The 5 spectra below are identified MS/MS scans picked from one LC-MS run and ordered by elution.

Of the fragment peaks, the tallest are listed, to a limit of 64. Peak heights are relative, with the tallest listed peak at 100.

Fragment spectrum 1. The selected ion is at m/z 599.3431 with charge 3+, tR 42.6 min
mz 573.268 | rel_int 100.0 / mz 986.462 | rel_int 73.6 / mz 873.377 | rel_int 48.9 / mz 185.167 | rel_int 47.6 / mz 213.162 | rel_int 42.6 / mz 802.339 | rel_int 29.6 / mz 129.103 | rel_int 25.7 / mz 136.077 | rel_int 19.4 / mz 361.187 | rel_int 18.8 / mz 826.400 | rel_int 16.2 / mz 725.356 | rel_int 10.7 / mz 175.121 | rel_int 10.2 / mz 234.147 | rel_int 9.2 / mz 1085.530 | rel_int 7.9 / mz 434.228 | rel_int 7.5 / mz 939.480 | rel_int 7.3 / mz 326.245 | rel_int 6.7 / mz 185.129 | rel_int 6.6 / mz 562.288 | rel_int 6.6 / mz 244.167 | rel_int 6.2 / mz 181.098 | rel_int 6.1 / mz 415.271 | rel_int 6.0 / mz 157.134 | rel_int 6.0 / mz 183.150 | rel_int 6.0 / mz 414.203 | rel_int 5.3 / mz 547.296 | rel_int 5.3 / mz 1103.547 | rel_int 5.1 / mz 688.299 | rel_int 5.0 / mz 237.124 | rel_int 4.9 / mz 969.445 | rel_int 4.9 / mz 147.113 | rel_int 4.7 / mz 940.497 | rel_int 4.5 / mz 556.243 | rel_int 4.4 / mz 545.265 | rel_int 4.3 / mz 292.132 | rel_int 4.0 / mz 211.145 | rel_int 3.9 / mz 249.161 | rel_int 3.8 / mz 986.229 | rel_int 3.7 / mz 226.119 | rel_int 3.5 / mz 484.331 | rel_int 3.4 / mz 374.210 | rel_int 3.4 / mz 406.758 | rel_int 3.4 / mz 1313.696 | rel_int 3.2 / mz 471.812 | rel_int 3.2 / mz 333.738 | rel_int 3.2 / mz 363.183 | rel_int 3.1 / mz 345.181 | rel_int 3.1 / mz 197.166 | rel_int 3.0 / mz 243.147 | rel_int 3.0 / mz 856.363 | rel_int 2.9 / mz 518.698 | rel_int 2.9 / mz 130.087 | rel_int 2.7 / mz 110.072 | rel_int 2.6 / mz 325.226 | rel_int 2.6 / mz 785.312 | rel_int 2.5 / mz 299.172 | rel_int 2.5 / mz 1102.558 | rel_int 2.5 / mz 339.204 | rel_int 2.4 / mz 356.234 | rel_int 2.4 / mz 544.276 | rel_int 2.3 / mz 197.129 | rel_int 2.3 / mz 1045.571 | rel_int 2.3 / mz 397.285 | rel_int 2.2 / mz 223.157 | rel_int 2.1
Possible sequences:
1. KINKPIYLTYQAESK (prob. 0.95)
Mods: none | Theoretical neutral mass: 1794.9880 Da | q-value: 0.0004
Annotation:
mz 573.268 | rel_int 100.0 | ion unknown / mz 986.462 | rel_int 73.6 | ion unknown / mz 873.377 | rel_int 48.9 | ion unknown / mz 185.167 | rel_int 47.6 | ion unknown / mz 213.162 | rel_int 42.6 | ion unknown / mz 802.339 | rel_int 29.6 | ion unknown / mz 129.103 | rel_int 25.7 | ion y1-18 / mz 136.077 | rel_int 19.4 | ion Imm-Y / mz 361.187 | rel_int 18.8 | ion unknown / mz 826.400 | rel_int 16.2 | ion y7 / mz 725.356 | rel_int 10.7 | ion y6 / mz 175.121 | rel_int 10.2 | ion unknown / mz 234.147 | rel_int 9.2 | ion y2 / mz 1085.530 | rel_int 7.9 | ion y9-17 / mz 434.228 | rel_int 7.5 | ion y4 / mz 939.480 | rel_int 7.3 | ion y8 / mz 326.245 | rel_int 6.7 | ion unknown / mz 185.129 | rel_int 6.6 | ion unknown / mz 562.288 | rel_int 6.6 | ion y5 / mz 244.167 | rel_int 6.2 | ion unknown / mz 181.098 | rel_int 6.1 | ion unknown / mz 415.271 | rel_int 6.0 | ion unknown / mz 157.134 | rel_int 6.0 | ion unknown / mz 183.150 | rel_int 6.0 | ion unknown / mz 414.203 | rel_int 5.3 | ion unknown / mz 547.296 | rel_int 5.3 | ion unknown / mz 1103.547 | rel_int 5.1 | ion unknown / mz 688.299 | rel_int 5.0 | ion unknown / mz 237.124 | rel_int 4.9 | ion unknown / mz 969.445 | rel_int 4.9 | ion unknown / mz 147.113 | rel_int 4.7 | ion y1 / mz 940.497 | rel_int 4.5 | ion unknown / mz 556.243 | rel_int 4.4 | ion unknown / mz 545.265 | rel_int 4.3 | ion y5-17 / mz 292.132 | rel_int 4.0 | ion unknown / mz 211.145 | rel_int 3.9 | ion unknown / mz 249.161 | rel_int 3.8 | ion unknown / mz 986.229 | rel_int 3.7 | ion unknown / mz 226.119 | rel_int 3.5 | ion unknown / mz 484.331 | rel_int 3.4 | ion b4 / mz 374.210 | rel_int 3.4 | ion unknown / mz 406.758 | rel_int 3.4 | ion unknown / mz 1313.696 | rel_int 3.2 | ion unknown / mz 471.812 | rel_int 3.2 | ion unknown / mz 333.738 | rel_int 3.2 | ion unknown / mz 363.183 | rel_int 3.1 | ion y3 / mz 345.181 | rel_int 3.1 | ion y3-18 / mz 197.166 | rel_int 3.0 | ion unknown / mz 243.147 | rel_int 3.0 | ion unknown / mz 856.363 | rel_int 2.9 | ion unknown / mz 518.698 | rel_int 2.9 | ion unknown / mz 130.087 | rel_int 2.7 | ion y1-17 / mz 110.072 | rel_int 2.6 | ion unknown / mz 325.226 | rel_int 2.6 | ion unknown / mz 785.312 | rel_int 2.5 | ion unknown / mz 299.172 | rel_int 2.5 | ion unknown / mz 1102.558 | rel_int 2.5 | ion y9 / mz 339.204 | rel_int 2.4 | ion b3-17 / mz 356.234 | rel_int 2.4 | ion b3 / mz 544.276 | rel_int 2.3 | ion y5-18 / mz 197.129 | rel_int 2.3 | ion unknown / mz 1045.571 | rel_int 2.3 | ion unknown / mz 397.285 | rel_int 2.2 | ion unknown / mz 223.157 | rel_int 2.1 | ion unknown
Further peaks fit a co-eluting peptide: IVLANDPDADR (2+, m/z 599.81): 175.121 = y1, 213.162 = b2, 326.245 = b3, 361.187 = y3, 397.285 = b4, 573.268 = y5, 688.299 = y6, 802.339 = y7, 873.377 = y8, 986.462 = y9

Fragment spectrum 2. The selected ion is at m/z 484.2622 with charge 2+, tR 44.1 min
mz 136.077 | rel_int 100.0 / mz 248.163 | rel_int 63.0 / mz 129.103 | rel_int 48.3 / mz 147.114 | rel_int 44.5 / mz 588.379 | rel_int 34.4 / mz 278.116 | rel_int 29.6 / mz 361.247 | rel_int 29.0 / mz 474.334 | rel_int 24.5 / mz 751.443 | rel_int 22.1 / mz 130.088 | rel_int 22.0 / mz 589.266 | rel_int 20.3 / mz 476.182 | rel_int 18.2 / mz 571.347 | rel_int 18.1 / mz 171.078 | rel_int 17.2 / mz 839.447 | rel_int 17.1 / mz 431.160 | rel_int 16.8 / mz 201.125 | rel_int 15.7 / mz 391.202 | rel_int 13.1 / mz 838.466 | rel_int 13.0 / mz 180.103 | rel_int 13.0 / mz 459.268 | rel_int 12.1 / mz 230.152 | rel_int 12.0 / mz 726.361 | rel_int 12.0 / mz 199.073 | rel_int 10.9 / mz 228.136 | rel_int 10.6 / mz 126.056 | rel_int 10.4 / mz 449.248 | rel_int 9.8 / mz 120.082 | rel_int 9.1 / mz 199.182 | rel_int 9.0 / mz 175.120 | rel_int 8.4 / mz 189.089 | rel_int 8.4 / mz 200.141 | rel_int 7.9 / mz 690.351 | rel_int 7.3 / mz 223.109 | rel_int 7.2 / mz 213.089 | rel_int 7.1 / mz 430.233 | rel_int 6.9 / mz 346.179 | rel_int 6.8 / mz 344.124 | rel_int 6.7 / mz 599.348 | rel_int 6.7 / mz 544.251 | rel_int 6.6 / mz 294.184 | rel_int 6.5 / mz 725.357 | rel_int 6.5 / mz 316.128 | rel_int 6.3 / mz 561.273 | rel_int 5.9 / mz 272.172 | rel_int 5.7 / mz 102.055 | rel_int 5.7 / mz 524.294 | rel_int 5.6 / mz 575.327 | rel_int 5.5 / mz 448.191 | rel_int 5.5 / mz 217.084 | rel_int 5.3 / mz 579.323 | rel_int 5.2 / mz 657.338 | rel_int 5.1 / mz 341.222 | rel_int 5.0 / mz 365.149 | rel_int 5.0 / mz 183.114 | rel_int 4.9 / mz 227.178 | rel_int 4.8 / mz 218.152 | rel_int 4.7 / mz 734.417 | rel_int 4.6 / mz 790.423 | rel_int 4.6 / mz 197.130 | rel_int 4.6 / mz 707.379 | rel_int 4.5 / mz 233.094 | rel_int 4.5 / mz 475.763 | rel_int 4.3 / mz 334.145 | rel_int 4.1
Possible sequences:
1. ESYNLITK (prob. 0.99)
Mods: none | Theoretical neutral mass: 966.5022 Da | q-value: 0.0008
Annotation:
mz 136.077 | rel_int 100.0 | ion Imm-Y / mz 248.163 | rel_int 63.0 | ion y2 / mz 129.103 | rel_int 48.3 | ion y1-18 / mz 147.114 | rel_int 44.5 | ion y1 / mz 588.379 | rel_int 34.4 | ion y5 / mz 278.116 | rel_int 29.6 | ion int. YN / mz 361.247 | rel_int 29.0 | ion y3 / mz 474.334 | rel_int 24.5 | ion y4 / mz 751.443 | rel_int 22.1 | ion y6 / mz 130.088 | rel_int 22.0 | ion y1-17 / mz 589.266 | rel_int 20.3 | ion b5-18 / mz 476.182 | rel_int 18.2 | ion b4-18 / mz 571.347 | rel_int 18.1 | ion y5-17 / mz 171.078 | rel_int 17.2 | ion unknown / mz 839.447 | rel_int 17.1 | ion unknown / mz 431.160 | rel_int 16.8 | ion unknown / mz 201.125 | rel_int 15.7 | ion unknown / mz 391.202 | rel_int 13.1 | ion int. YNL / mz 838.466 | rel_int 13.0 | ion y7 / mz 180.103 | rel_int 13.0 | ion unknown / mz 459.268 | rel_int 12.1 | ion unknown / mz 230.152 | rel_int 12.0 | ion y2-18 / mz 726.361 | rel_int 12.0 | ion unknown / mz 199.073 | rel_int 10.9 | ion b2-18 / mz 228.136 | rel_int 10.6 | ion int. NL / mz 126.056 | rel_int 10.4 | ion unknown / mz 449.248 | rel_int 9.8 | ion unknown / mz 120.082 | rel_int 9.1 | ion unknown / mz 199.182 | rel_int 9.0 | ion int. LI-28 / mz 175.120 | rel_int 8.4 | ion unknown / mz 189.089 | rel_int 8.4 | ion a2 / mz 200.141 | rel_int 7.9 | ion int. NL-28 / mz 690.351 | rel_int 7.3 | ion unknown / mz 223.109 | rel_int 7.2 | ion unknown / mz 213.089 | rel_int 7.1 | ion unknown / mz 430.233 | rel_int 6.9 | ion unknown / mz 346.179 | rel_int 6.8 | ion unknown / mz 344.124 | rel_int 6.7 | ion unknown / mz 599.348 | rel_int 6.7 | ion unknown / mz 544.251 | rel_int 6.6 | ion unknown / mz 294.184 | rel_int 6.5 | ion unknown / mz 725.357 | rel_int 6.5 | ion unknown / mz 316.128 | rel_int 6.3 | ion unknown / mz 561.273 | rel_int 5.9 | ion unknown / mz 272.172 | rel_int 5.7 | ion unknown / mz 102.055 | rel_int 5.7 | ion a1 / mz 524.294 | rel_int 5.6 | ion unknown / mz 575.327 | rel_int 5.5 | ion unknown / mz 448.191 | rel_int 5.5 | ion unknown / mz 217.084 | rel_int 5.3 | ion b2 / mz 579.323 | rel_int 5.2 | ion unknown / mz 657.338 | rel_int 5.1 | ion unknown / mz 341.222 | rel_int 5.0 | ion int. NLI / mz 365.149 | rel_int 5.0 | ion int. SYN / mz 183.114 | rel_int 4.9 | ion unknown / mz 227.178 | rel_int 4.8 | ion int. LI / mz 218.152 | rel_int 4.7 | ion unknown / mz 734.417 | rel_int 4.6 | ion y6-17 / mz 790.423 | rel_int 4.6 | ion unknown / mz 197.130 | rel_int 4.6 | ion unknown / mz 707.379 | rel_int 4.5 | ion unknown / mz 233.094 | rel_int 4.5 | ion unknown / mz 475.763 | rel_int 4.3 | ion unknown / mz 334.145 | rel_int 4.1 | ion unknown

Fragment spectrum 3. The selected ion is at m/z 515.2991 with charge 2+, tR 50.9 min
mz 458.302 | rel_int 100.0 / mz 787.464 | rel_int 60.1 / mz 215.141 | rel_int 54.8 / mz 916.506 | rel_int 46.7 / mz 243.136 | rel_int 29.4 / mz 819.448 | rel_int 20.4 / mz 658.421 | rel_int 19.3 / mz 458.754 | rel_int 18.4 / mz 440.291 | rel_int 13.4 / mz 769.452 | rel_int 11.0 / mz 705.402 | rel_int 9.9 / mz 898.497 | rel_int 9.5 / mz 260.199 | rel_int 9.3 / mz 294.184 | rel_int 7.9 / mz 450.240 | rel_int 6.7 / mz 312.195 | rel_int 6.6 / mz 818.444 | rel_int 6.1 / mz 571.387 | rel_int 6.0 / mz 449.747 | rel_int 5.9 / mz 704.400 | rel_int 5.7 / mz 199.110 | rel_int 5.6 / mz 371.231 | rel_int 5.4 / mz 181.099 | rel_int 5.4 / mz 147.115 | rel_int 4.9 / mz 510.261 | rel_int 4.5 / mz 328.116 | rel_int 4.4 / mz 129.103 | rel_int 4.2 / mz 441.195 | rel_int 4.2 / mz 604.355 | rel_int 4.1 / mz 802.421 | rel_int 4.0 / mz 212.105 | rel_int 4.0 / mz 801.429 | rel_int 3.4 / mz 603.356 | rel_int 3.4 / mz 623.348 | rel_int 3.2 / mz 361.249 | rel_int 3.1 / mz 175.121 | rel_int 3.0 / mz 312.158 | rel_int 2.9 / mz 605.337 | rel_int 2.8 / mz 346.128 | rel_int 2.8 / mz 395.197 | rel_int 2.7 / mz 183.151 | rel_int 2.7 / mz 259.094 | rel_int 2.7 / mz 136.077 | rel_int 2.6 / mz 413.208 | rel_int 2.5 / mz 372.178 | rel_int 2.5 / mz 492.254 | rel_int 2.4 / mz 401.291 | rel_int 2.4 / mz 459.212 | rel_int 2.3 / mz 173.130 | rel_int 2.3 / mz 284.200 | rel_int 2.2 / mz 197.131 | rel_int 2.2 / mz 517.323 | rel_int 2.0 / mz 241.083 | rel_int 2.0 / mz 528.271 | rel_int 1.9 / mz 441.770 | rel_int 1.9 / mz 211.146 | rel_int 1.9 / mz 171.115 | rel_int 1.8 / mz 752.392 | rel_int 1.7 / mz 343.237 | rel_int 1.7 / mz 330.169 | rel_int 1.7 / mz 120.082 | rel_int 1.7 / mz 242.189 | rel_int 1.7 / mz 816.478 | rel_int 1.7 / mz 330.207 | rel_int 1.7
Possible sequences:
1. IEESIPTIK (prob. 0.99)
Mods: none | Theoretical neutral mass: 1028.5754 Da | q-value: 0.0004
Annotation:
mz 458.302 | rel_int 100.0 | ion y4 / mz 787.464 | rel_int 60.1 | ion y7 / mz 215.141 | rel_int 54.8 | ion a2 / mz 916.506 | rel_int 46.7 | ion y8 / mz 243.136 | rel_int 29.4 | ion b2 / mz 819.448 | rel_int 20.4 | ion unknown / mz 658.421 | rel_int 19.3 | ion y6 / mz 458.754 | rel_int 18.4 | ion y8^2 / mz 440.291 | rel_int 13.4 | ion y4-18 / mz 769.452 | rel_int 11.0 | ion y7-18 / mz 705.402 | rel_int 9.9 | ion unknown / mz 898.497 | rel_int 9.5 | ion y8-18 / mz 260.199 | rel_int 9.3 | ion y2 / mz 294.184 | rel_int 7.9 | ion int. IPT-18 / mz 450.240 | rel_int 6.7 | ion y8-17^2 / mz 312.195 | rel_int 6.6 | ion int. IPT / mz 818.444 | rel_int 6.1 | ion unknown / mz 571.387 | rel_int 6.0 | ion y5 / mz 449.747 | rel_int 5.9 | ion y8-18^2 / mz 704.400 | rel_int 5.7 | ion unknown / mz 199.110 | rel_int 5.6 | ion int. PT / mz 371.231 | rel_int 5.4 | ion unknown / mz 181.099 | rel_int 5.4 | ion int. PT-18 / mz 147.115 | rel_int 4.9 | ion y1 / mz 510.261 | rel_int 4.5 | ion unknown / mz 328.116 | rel_int 4.4 | ion int. EES-18 / mz 129.103 | rel_int 4.2 | ion y1-18 / mz 441.195 | rel_int 4.2 | ion unknown / mz 604.355 | rel_int 4.1 | ion unknown / mz 802.421 | rel_int 4.0 | ion unknown / mz 212.105 | rel_int 4.0 | ion unknown / mz 801.429 | rel_int 3.4 | ion unknown / mz 603.356 | rel_int 3.4 | ion unknown / mz 623.348 | rel_int 3.2 | ion unknown / mz 361.249 | rel_int 3.1 | ion y3 / mz 175.121 | rel_int 3.0 | ion unknown / mz 312.158 | rel_int 2.9 | ion int. ESI-18 / mz 605.337 | rel_int 2.8 | ion unknown / mz 346.128 | rel_int 2.8 | ion int. EES / mz 395.197 | rel_int 2.7 | ion unknown / mz 183.151 | rel_int 2.7 | ion int. IP-28 / mz 259.094 | rel_int 2.7 | ion int. EE / mz 136.077 | rel_int 2.6 | ion unknown / mz 413.208 | rel_int 2.5 | ion unknown / mz 372.178 | rel_int 2.5 | ion b3 / mz 492.254 | rel_int 2.4 | ion unknown / mz 401.291 | rel_int 2.4 | ion unknown / mz 459.212 | rel_int 2.3 | ion b4 / mz 173.130 | rel_int 2.3 | ion unknown / mz 284.200 | rel_int 2.2 | ion unknown / mz 197.131 | rel_int 2.2 | ion unknown / mz 517.323 | rel_int 2.0 | ion unknown / mz 241.083 | rel_int 2.0 | ion int. EE-18 / mz 528.271 | rel_int 1.9 | ion unknown / mz 441.770 | rel_int 1.9 | ion unknown / mz 211.146 | rel_int 1.9 | ion int. IP / mz 171.115 | rel_int 1.8 | ion int. PT-28 / mz 752.392 | rel_int 1.7 | ion b7-18 / mz 343.237 | rel_int 1.7 | ion y3-18 / mz 330.169 | rel_int 1.7 | ion int. ESI / mz 120.082 | rel_int 1.7 | ion unknown / mz 242.189 | rel_int 1.7 | ion y2-18 / mz 816.478 | rel_int 1.7 | ion unknown / mz 330.207 | rel_int 1.7 | ion unknown

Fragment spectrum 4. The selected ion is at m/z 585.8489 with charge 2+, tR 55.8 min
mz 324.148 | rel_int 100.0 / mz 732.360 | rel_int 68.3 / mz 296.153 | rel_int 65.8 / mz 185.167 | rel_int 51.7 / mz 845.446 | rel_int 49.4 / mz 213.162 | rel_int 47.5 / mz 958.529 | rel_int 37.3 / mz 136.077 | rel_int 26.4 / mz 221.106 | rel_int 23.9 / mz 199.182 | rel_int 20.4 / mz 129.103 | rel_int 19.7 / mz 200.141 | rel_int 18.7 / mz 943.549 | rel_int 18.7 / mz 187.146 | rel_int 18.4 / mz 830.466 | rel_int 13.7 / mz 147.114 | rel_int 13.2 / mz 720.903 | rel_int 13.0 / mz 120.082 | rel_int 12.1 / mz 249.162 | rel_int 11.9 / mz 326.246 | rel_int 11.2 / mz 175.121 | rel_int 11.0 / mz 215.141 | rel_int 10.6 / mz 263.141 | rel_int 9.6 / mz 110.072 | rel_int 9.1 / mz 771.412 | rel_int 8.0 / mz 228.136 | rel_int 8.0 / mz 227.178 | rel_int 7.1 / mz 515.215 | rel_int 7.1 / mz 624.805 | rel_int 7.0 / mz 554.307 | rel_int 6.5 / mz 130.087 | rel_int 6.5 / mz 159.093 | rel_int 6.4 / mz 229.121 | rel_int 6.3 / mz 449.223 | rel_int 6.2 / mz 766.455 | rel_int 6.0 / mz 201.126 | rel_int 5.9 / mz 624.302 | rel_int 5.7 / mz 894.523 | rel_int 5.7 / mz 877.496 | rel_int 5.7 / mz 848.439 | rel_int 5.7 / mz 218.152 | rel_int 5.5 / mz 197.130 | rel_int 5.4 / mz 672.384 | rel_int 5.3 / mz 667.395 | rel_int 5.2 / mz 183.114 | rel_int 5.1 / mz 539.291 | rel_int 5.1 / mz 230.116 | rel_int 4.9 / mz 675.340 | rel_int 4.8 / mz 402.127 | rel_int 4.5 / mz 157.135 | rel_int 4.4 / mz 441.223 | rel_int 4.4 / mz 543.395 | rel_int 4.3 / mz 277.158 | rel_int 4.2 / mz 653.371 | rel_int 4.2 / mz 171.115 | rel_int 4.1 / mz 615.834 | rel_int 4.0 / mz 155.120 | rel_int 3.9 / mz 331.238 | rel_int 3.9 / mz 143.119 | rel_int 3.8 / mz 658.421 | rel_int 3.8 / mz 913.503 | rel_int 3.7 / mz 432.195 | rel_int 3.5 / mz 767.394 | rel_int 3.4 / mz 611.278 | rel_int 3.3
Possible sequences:
1. LVIIGNDDLAK (prob. 0.90)
Mods: none | Theoretical neutral mass: 1169.6656 Da | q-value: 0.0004
Annotation:
mz 324.148 | rel_int 100.0 | ion unknown / mz 732.360 | rel_int 68.3 | ion y7 / mz 296.153 | rel_int 65.8 | ion unknown / mz 185.167 | rel_int 51.7 | ion a2 / mz 845.446 | rel_int 49.4 | ion y8 / mz 213.162 | rel_int 47.5 | ion b2 / mz 958.529 | rel_int 37.3 | ion y9 / mz 136.077 | rel_int 26.4 | ion unknown / mz 221.106 | rel_int 23.9 | ion unknown / mz 199.182 | rel_int 20.4 | ion unknown / mz 129.103 | rel_int 19.7 | ion y1-18 / mz 200.141 | rel_int 18.7 | ion y2-18 / mz 943.549 | rel_int 18.7 | ion unknown / mz 187.146 | rel_int 18.4 | ion unknown / mz 830.466 | rel_int 13.7 | ion unknown / mz 147.114 | rel_int 13.2 | ion y1 / mz 720.903 | rel_int 13.0 | ion unknown / mz 120.082 | rel_int 12.1 | ion unknown / mz 249.162 | rel_int 11.9 | ion unknown / mz 326.246 | rel_int 11.2 | ion b3 / mz 175.121 | rel_int 11.0 | ion unknown / mz 215.141 | rel_int 10.6 | ion unknown / mz 263.141 | rel_int 9.6 | ion unknown / mz 110.072 | rel_int 9.1 | ion unknown / mz 771.412 | rel_int 8.0 | ion unknown / mz 228.136 | rel_int 8.0 | ion unknown / mz 227.178 | rel_int 7.1 | ion unknown / mz 515.215 | rel_int 7.1 | ion unknown / mz 624.805 | rel_int 7.0 | ion unknown / mz 554.307 | rel_int 6.5 | ion unknown / mz 130.087 | rel_int 6.5 | ion y1-17 / mz 159.093 | rel_int 6.4 | ion unknown / mz 229.121 | rel_int 6.3 | ion unknown / mz 449.223 | rel_int 6.2 | ion unknown / mz 766.455 | rel_int 6.0 | ion unknown / mz 201.126 | rel_int 5.9 | ion y2-17 / mz 624.302 | rel_int 5.7 | ion unknown / mz 894.523 | rel_int 5.7 | ion unknown / mz 877.496 | rel_int 5.7 | ion unknown / mz 848.439 | rel_int 5.7 | ion unknown / mz 218.152 | rel_int 5.5 | ion y2 / mz 197.130 | rel_int 5.4 | ion unknown / mz 672.384 | rel_int 5.3 | ion unknown / mz 667.395 | rel_int 5.2 | ion unknown / mz 183.114 | rel_int 5.1 | ion unknown / mz 539.291 | rel_int 5.1 | ion unknown / mz 230.116 | rel_int 4.9 | ion unknown / mz 675.340 | rel_int 4.8 | ion y6 / mz 402.127 | rel_int 4.5 | ion int. GNDD / mz 157.135 | rel_int 4.4 | ion unknown / mz 441.223 | rel_int 4.4 | ion unknown / mz 543.395 | rel_int 4.3 | ion unknown / mz 277.158 | rel_int 4.2 | ion unknown / mz 653.371 | rel_int 4.2 | ion unknown / mz 171.115 | rel_int 4.1 | ion unknown / mz 615.834 | rel_int 4.0 | ion unknown / mz 155.120 | rel_int 3.9 | ion unknown / mz 331.238 | rel_int 3.9 | ion y3 / mz 143.119 | rel_int 3.8 | ion unknown / mz 658.421 | rel_int 3.8 | ion unknown / mz 913.503 | rel_int 3.7 | ion unknown / mz 432.195 | rel_int 3.5 | ion unknown / mz 767.394 | rel_int 3.4 | ion unknown / mz 611.278 | rel_int 3.3 | ion unknown

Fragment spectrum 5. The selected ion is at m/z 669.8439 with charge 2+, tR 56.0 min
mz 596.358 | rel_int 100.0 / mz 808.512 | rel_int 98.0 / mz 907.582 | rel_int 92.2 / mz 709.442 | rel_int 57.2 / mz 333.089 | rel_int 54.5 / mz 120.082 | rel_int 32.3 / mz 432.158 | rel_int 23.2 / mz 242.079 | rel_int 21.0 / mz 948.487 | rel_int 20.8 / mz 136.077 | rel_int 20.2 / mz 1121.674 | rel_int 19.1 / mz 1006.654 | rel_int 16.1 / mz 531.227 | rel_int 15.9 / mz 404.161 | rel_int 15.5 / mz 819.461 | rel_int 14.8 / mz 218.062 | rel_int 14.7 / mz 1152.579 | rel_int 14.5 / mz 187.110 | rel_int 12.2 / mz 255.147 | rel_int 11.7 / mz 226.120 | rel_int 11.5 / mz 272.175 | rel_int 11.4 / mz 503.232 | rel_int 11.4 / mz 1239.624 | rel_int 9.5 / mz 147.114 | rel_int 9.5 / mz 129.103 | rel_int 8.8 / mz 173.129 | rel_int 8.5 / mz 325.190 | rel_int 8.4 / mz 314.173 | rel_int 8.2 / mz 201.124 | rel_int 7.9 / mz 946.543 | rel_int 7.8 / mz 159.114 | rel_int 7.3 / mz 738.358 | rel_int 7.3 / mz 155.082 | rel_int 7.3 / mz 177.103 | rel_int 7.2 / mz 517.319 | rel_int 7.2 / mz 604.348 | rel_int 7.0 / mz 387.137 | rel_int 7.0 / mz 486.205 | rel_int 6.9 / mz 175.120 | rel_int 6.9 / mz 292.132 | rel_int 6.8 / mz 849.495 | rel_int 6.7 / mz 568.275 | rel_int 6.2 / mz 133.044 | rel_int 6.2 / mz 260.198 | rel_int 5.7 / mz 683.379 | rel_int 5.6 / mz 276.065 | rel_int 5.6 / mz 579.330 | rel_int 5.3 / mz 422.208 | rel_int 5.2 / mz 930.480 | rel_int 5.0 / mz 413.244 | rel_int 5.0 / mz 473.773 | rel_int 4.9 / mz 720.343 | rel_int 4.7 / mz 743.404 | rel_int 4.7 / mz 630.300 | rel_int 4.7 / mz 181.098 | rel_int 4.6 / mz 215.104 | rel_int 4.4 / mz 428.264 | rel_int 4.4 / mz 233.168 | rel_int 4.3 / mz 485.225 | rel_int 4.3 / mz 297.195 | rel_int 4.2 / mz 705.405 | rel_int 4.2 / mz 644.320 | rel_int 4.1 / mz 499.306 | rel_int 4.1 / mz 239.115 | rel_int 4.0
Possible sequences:
1. VSGFENTSWALK (prob. 0.99)
Mods: none | Theoretical neutral mass: 1337.6616 Da | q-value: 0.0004
Annotation:
mz 596.358 | rel_int 100.0 | ion unknown / mz 808.512 | rel_int 98.0 | ion unknown / mz 907.582 | rel_int 92.2 | ion unknown / mz 709.442 | rel_int 57.2 | ion unknown / mz 333.089 | rel_int 54.5 | ion unknown / mz 120.082 | rel_int 32.3 | ion Imm-F / mz 432.158 | rel_int 23.2 | ion unknown / mz 242.079 | rel_int 21.0 | ion unknown / mz 948.487 | rel_int 20.8 | ion y8 / mz 136.077 | rel_int 20.2 | ion unknown / mz 1121.674 | rel_int 19.1 | ion unknown / mz 1006.654 | rel_int 16.1 | ion unknown / mz 531.227 | rel_int 15.9 | ion unknown / mz 404.161 | rel_int 15.5 | ion unknown / mz 819.461 | rel_int 14.8 | ion unknown / mz 218.062 | rel_int 14.7 | ion unknown / mz 1152.579 | rel_int 14.5 | ion y10 / mz 187.110 | rel_int 12.2 | ion b2 / mz 255.147 | rel_int 11.7 | ion unknown / mz 226.120 | rel_int 11.5 | ion b3-18 / mz 272.175 | rel_int 11.4 | ion unknown / mz 503.232 | rel_int 11.4 | ion unknown / mz 1239.624 | rel_int 9.5 | ion y11 / mz 147.114 | rel_int 9.5 | ion y1 / mz 129.103 | rel_int 8.8 | ion y1-18 / mz 173.129 | rel_int 8.5 | ion unknown / mz 325.190 | rel_int 8.4 | ion unknown / mz 314.173 | rel_int 8.2 | ion unknown / mz 201.124 | rel_int 7.9 | ion unknown / mz 946.543 | rel_int 7.8 | ion unknown / mz 159.114 | rel_int 7.3 | ion a2 / mz 738.358 | rel_int 7.3 | ion unknown / mz 155.082 | rel_int 7.3 | ion unknown / mz 177.103 | rel_int 7.2 | ion unknown / mz 517.319 | rel_int 7.2 | ion y4 / mz 604.348 | rel_int 7.0 | ion y5 / mz 387.137 | rel_int 7.0 | ion unknown / mz 486.205 | rel_int 6.9 | ion unknown / mz 175.120 | rel_int 6.9 | ion unknown / mz 292.132 | rel_int 6.8 | ion unknown / mz 849.495 | rel_int 6.7 | ion unknown / mz 568.275 | rel_int 6.2 | ion y10-17^2 / mz 133.044 | rel_int 6.2 | ion unknown / mz 260.198 | rel_int 5.7 | ion y2 / mz 683.379 | rel_int 5.6 | ion unknown / mz 276.065 | rel_int 5.6 | ion unknown / mz 579.330 | rel_int 5.3 | ion unknown / mz 422.208 | rel_int 5.2 | ion unknown / mz 930.480 | rel_int 5.0 | ion y8-18 / mz 413.244 | rel_int 5.0 | ion unknown / mz 473.773 | rel_int 4.9 | ion unknown / mz 720.343 | rel_int 4.7 | ion unknown / mz 743.404 | rel_int 4.7 | ion unknown / mz 630.300 | rel_int 4.7 | ion unknown / mz 181.098 | rel_int 4.6 | ion unknown / mz 215.104 | rel_int 4.4 | ion unknown / mz 428.264 | rel_int 4.4 | ion unknown / mz 233.168 | rel_int 4.3 | ion unknown / mz 485.225 | rel_int 4.3 | ion unknown / mz 297.195 | rel_int 4.2 | ion unknown / mz 705.405 | rel_int 4.2 | ion y6 / mz 644.320 | rel_int 4.1 | ion unknown / mz 499.306 | rel_int 4.1 | ion y4-18 / mz 239.115 | rel_int 4.0 | ion unknown

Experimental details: The proteins underwent trypsin digestion. Precursors were fragmented using HCD; instrument: Orbitrap Fusion Lumos.